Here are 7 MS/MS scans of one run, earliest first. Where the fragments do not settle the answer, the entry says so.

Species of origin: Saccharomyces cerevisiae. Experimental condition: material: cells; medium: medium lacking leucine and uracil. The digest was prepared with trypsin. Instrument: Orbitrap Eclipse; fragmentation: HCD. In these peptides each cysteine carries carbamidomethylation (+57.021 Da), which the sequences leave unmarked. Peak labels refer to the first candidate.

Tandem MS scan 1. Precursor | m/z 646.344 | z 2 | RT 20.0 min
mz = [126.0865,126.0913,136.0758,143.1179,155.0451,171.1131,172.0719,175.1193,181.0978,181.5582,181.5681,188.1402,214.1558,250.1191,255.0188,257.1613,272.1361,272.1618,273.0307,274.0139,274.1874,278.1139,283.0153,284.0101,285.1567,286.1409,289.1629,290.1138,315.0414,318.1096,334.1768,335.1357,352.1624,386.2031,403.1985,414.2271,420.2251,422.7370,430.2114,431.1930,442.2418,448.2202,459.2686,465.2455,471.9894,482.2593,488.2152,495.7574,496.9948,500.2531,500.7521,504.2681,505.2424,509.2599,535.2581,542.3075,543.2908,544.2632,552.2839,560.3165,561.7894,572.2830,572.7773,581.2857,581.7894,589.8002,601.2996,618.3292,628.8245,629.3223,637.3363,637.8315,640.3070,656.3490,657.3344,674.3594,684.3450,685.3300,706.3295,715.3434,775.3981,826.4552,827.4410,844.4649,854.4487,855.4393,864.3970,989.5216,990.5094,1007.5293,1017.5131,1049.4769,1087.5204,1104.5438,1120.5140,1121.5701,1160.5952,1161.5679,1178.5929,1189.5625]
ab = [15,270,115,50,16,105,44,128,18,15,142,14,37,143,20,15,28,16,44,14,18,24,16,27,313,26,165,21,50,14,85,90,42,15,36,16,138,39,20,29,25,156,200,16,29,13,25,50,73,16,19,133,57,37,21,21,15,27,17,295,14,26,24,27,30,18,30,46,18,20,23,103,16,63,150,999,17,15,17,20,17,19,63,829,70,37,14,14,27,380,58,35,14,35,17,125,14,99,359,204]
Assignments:
  126.0913 K(ac)-NH3 immonium
  136.0758 Y immonium
  143.1179 a2+
  171.1131 b2+
  172.0719 int(GN)
  175.1193 y1+
  250.1191 int(NY-CO)
  257.1613 a3+
  272.1361 y2-NH3+
  272.1618 int(TK(ac))
  278.1139 int(NY)
  285.1567 b3+
  289.1629 y2+
  334.1768 int(YK(ac))
  335.1357 int(GNY)
  386.2031 int(K(ac)NT)
  414.2271 y6-NH3++
  420.2251 a4+
  422.7370 y6++
  430.2114 b4-H2O+
  431.1930 b4-NH3+
  442.2418 y3-NH3+
  448.2202 b4+
  459.2686 y3+
  495.7574 y7-NH3++
  504.2681 y7++
  505.2424 int(GNYK(ac))
  542.3075 y4-H2O+
  543.2908 y4-NH3+
  552.2839 y8-H2O++
  560.3165 y4+
  581.2857 y9-NH3++
  581.7894 y9-NH3++ M+1
  589.8002 y9++
  601.2996 b5-NH3+
  618.3292 b5+
  637.3363 prec-H2O++
  637.8315 prec-NH3++
  656.3490 y5-H2O+
  657.3344 y5-NH3+
  674.3594 y5+
  715.3434 b6-NH3+
  826.4552 y6-H2O+
  827.4410 y6-NH3+
  844.4649 y6+
  989.5216 y7-H2O+
  990.5094 y7-NH3+
  1007.5293 y7+
  1104.5438 y8-NH3+
  1121.5701 y8+
  1161.5679 y9-NH3+
  1178.5929 y9+
Top hit: IGNYK(ac)NTK(ac)NR
Assignment confidence: probable, 90%
Other possibilities: n/a
Calculated monoisotopic mass: 1290.6680 Da; Intensity explained: 81%

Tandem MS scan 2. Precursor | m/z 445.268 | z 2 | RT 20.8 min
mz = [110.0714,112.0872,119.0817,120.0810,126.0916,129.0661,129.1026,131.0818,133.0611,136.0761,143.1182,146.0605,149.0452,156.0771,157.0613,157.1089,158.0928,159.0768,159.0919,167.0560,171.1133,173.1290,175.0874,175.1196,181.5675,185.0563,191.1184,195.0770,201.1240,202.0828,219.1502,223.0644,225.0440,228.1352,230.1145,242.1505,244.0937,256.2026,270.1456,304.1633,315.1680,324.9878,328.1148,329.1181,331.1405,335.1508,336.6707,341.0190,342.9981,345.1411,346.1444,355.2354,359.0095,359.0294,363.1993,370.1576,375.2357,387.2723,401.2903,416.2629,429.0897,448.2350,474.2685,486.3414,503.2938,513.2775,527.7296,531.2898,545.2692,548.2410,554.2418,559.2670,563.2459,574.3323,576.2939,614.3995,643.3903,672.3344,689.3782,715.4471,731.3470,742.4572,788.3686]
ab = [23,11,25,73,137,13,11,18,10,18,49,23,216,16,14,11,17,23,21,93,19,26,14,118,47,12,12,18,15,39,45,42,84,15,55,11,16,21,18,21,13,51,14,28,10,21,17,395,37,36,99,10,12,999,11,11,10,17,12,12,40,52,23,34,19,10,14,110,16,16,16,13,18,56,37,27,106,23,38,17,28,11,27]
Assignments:
  112.0872 R-NH3 immonium
  120.0810 F immonium
  126.0916 K(ac)-NH3 immonium
  143.1182 K(ac) immonium
  157.1089 y1-H2O+
  158.0928 y1-NH3+
  175.1196 y1+
  219.1502 a2+
  304.1633 b3+
  416.2629 y3+
  474.2685 b4+
  643.3903 y5+
  742.4572 y6+
Top hit: FVGK(ac)K(ac)AR
Assignment confidence: possible, 40%
Other possibilities: n/a

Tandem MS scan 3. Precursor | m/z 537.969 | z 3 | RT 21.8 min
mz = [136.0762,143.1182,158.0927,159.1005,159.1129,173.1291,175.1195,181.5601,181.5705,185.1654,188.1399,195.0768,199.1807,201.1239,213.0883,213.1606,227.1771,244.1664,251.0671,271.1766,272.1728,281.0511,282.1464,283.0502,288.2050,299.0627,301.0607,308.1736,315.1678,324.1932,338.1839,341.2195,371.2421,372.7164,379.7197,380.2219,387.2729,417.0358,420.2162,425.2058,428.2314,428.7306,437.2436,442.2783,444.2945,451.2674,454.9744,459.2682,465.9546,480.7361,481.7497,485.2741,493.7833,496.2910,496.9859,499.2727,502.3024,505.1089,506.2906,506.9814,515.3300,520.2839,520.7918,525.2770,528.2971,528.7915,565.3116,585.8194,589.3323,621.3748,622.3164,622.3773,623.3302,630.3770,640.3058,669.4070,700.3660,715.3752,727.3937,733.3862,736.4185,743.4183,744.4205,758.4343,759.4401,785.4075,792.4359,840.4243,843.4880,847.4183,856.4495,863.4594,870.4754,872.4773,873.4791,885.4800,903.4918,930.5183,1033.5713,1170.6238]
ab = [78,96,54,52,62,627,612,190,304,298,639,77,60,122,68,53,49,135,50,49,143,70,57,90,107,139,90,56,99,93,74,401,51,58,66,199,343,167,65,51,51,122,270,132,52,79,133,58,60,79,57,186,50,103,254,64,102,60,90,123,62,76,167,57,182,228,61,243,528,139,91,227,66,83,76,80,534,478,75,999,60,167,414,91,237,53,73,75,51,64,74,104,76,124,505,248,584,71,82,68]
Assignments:
  136.0762 Y immonium
  143.1182 K(ac) immonium
  185.1654 a2+
  213.1606 b2+
  244.1664 y2+
  585.8194 y9++
  622.3164 y5+
  700.3660 y11++
  733.3862 b12++
  792.4359 y6+
  863.4594 y7+
  1033.5713 y8+
  1170.6238 y9+
Top hit: LVTQHK(ac)AK(ac)YNTPK
Assignment confidence: possible, 50%
Other possibilities: LVTQHK(ac)AKYNTPK(ac) - unlikely, 35%
Same sequence; the site is what is uncertain.

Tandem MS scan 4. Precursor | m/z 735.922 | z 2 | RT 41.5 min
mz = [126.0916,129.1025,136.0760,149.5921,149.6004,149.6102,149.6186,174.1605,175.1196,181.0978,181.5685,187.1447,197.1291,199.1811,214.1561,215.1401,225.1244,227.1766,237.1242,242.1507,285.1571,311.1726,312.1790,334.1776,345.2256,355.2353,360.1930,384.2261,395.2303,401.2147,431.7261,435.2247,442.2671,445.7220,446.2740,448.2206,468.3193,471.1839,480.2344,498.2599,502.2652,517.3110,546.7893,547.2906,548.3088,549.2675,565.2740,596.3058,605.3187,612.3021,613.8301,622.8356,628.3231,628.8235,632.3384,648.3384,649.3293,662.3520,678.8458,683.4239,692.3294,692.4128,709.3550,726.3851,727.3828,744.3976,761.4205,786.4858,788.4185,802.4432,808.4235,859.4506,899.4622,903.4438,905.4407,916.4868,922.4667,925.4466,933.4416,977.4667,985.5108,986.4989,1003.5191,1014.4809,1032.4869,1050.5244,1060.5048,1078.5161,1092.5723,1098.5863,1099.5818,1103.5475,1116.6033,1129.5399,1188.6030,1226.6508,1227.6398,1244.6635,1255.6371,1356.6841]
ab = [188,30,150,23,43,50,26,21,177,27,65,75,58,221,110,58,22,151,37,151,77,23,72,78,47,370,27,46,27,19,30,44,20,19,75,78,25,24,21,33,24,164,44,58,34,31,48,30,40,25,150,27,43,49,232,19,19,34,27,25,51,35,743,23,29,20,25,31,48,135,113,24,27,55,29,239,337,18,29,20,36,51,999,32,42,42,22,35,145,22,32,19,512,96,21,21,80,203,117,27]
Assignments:
  126.0916 K(ac)-NH3 immonium
  175.1196 y1+
  199.1811 a2+
  214.1561 int(LQ-CO)
  227.1766 b2+
  242.1507 int(LQ)
  285.1571 int(NK(ac))
  345.2256 y2+
  355.2353 b3+
  442.2671 int(LQIS)
  446.2740 y3+
  468.3193 b4+
  502.2652 y8++
  517.3110 y4+
  613.8301 y10-H2O++
  622.8356 y10++
  632.3384 y5+
  802.4432 y6+
  899.4622 y7-NH3+
  916.4868 y7+
  985.5108 y8-H2O+
  986.4989 y8-NH3+
  1003.5191 y8+
  1098.5863 y9-H2O+
  1099.5818 y9-NH3+
  1116.6033 y9+
  1226.6508 y10-H2O+
  1227.6398 y10-NH3+
  1244.6635 y10+
Top hit: LLQISNK(ac)DATK(ac)R
Assignment confidence: probable, 90%
Other possibilities: n/a
Calculated monoisotopic mass: 1469.8202 Da; Intensity explained: 53%

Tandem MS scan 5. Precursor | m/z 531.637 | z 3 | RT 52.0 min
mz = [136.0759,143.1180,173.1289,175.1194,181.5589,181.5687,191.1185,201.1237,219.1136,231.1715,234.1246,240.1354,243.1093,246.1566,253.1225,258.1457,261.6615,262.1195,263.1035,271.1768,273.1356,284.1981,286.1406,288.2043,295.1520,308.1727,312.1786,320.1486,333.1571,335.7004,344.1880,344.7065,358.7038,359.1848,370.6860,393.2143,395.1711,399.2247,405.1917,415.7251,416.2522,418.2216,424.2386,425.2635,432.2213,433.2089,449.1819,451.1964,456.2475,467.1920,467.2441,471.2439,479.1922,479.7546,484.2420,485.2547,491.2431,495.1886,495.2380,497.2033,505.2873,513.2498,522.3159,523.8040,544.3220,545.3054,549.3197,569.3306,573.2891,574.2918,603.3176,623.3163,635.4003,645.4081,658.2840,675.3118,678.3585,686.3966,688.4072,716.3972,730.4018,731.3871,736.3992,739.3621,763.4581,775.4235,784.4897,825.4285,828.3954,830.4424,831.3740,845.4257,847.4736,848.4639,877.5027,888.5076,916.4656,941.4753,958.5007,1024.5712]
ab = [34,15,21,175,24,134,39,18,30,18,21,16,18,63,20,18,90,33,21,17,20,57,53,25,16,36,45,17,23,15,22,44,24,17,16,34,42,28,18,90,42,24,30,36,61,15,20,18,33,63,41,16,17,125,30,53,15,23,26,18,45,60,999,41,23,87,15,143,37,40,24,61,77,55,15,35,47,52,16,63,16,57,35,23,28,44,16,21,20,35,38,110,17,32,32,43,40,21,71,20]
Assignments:
  143.1180 K(ac) immonium
  175.1194 y1+
  234.1246 int(FN-CO)
  243.1093 int(NQ)
  258.1457 int(DK(ac)-CO)
  261.6615 y4++
  262.1195 int(FN)
  284.1981 b2+
  286.1406 int(DK(ac))
  295.1520 y2-NH3+
  312.1786 y2+
  358.7038 b5++
  399.2247 b3+
  415.7251 b6++
  425.2635 y3+
  433.2089 int(DK(ac)F)
  471.2439 b7-NH3++
  479.7546 b7++
  505.2873 y4-NH3+
  522.3159 y4+
  569.3306 b4+
  635.4003 y5+
  688.4072 a5+
  716.3972 b5+
  763.4581 y6+
  830.4424 b6+
  877.5027 y7+
  941.4753 b7-NH3+
  958.5007 b7+
  1024.5712 y8+
Top hit: (ac)-IKDK(ac)FNQIPLHR
Assignment confidence: possible, 40%
Other possibilities: n/a

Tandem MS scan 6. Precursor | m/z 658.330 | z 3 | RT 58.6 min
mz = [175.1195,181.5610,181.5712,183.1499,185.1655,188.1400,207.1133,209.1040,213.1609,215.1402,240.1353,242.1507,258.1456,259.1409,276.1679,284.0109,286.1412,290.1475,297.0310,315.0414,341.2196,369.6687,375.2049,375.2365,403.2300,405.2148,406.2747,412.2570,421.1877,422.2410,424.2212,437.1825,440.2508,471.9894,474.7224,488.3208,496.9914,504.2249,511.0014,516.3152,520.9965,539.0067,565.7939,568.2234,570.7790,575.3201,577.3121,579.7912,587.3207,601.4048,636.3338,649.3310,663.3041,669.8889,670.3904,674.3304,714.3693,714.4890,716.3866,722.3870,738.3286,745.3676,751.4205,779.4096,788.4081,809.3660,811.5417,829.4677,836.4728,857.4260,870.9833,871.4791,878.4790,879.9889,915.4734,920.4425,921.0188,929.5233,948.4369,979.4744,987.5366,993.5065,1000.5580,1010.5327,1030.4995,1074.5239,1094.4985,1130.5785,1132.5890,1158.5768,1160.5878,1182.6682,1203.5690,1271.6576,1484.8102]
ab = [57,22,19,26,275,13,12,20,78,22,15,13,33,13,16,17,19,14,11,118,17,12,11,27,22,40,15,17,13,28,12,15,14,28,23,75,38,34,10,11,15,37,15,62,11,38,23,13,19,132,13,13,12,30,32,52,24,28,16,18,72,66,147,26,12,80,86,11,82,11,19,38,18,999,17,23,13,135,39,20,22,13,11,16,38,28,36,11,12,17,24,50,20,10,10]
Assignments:
  175.1195 y1+
  209.1040 b2+
  716.3866 y5+
  829.4677 y6+
  987.5366 y8+
Top hit: AHYDAENAISALHSK(ac)FR picked at isotope +1
Assignment confidence: unlikely, 35%
Other possibilities: n/a

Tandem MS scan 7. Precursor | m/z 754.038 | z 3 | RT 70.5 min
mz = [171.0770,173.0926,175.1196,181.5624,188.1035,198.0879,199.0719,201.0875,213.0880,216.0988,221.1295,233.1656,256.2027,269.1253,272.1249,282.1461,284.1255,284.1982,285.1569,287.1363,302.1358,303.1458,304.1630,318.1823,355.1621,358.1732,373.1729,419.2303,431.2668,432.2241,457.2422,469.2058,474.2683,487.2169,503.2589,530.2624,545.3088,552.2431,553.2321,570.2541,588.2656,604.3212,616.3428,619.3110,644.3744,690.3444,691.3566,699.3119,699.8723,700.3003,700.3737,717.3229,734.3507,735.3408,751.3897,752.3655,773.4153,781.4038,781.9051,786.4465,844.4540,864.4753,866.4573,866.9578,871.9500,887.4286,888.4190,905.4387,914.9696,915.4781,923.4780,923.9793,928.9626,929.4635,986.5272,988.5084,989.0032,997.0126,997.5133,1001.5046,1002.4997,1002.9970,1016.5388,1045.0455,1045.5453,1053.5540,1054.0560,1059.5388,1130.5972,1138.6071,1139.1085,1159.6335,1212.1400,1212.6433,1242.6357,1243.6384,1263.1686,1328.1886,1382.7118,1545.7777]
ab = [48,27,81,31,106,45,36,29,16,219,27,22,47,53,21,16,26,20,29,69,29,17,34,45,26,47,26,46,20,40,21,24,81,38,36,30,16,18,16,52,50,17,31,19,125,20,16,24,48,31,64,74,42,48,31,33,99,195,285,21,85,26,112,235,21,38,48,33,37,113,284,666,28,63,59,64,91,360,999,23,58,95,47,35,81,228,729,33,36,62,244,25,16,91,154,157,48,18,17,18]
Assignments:
  175.1196 y1+
  432.2241 y3+
  503.2589 y4+
  616.3428 y5+
  786.4465 y6+
  986.5272 y8+
Top hit: ANQETSK(ac)MNDIAEK(ac)LAEQR
Assignment confidence: unlikely, 30%
Other possibilities: n/a